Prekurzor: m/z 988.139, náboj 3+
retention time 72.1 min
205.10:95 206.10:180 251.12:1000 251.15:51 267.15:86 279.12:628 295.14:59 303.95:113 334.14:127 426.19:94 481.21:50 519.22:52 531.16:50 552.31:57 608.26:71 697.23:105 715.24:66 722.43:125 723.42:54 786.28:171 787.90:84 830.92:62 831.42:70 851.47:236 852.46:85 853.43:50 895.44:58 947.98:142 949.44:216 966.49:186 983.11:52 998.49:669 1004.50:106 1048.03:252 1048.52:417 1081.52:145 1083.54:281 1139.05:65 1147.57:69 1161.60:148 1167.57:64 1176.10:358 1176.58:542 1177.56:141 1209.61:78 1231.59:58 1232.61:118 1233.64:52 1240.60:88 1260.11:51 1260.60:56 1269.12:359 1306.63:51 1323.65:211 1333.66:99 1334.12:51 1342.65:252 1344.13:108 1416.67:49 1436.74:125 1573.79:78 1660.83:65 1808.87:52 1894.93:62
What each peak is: 205.10 [FG internal]; 251.12 [a2]; 251.15 [HL internal]; 267.15 [FF-CO internal]; 279.12 [b2]; 295.14 [FF internal]; 334.14 [FGE internal]; 426.19 [b3]; 481.21 [FFGE internal]; 552.31 [y4]; 722.43 [y6]; 830.92 [y14 2+]; 831.42 [y14 2+ isotope]; 851.47 [y7]; 895.44 [y15-H2O 2+]; 947.98 [y16 2+]; 966.49 [y8]; 1004.50 [y17 2+]; 1048.03 [y18 2+]; 1081.52 [y9]; 1083.54 [y19 2+]; 1139.05 [y20-NH3 2+]; 1147.57 [y20 2+]; 1167.57 [y21-NH3 2+]; 1176.10 [y21 2+]; 1209.61 [y10]; 1231.59 [y22-H2O 2+]; 1240.60 [y22 2+]; 1260.11 [y23-H2O 2+]; 1260.60 [y23-NH3 2+]; 1269.12 [y23 2+]; 1306.63 [y11-NH3]; 1323.65 [y11]; 1333.66 [y24-H2O 2+]; 1334.12 [y24-NH3 2+]; 1342.65 [y24 2+]; 1436.74 [y12]; 1573.79 [y13]; 1660.83 [y14]; 1894.93 [y16]
Candidate peptides:
* MFFGEGQASLSFSHLNKDDEGLYTLR [99%]
Formula: C132H196N34O42S | Bonds covered: 19 of 25 | Protein: Myomesin 2 (Myom2, Q14BI5) | Position in protein: 331-356 | Organism: Mus musculus | Stretches of unproven order: M1-F2, S11-F12, G21-L22, Y23-R26

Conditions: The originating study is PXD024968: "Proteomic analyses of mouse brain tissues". Material from Mus musculus was analysed. The peptides come from proteins digested with trypsin. Which instrument and fragmentation? Q Exactive HF and HCD.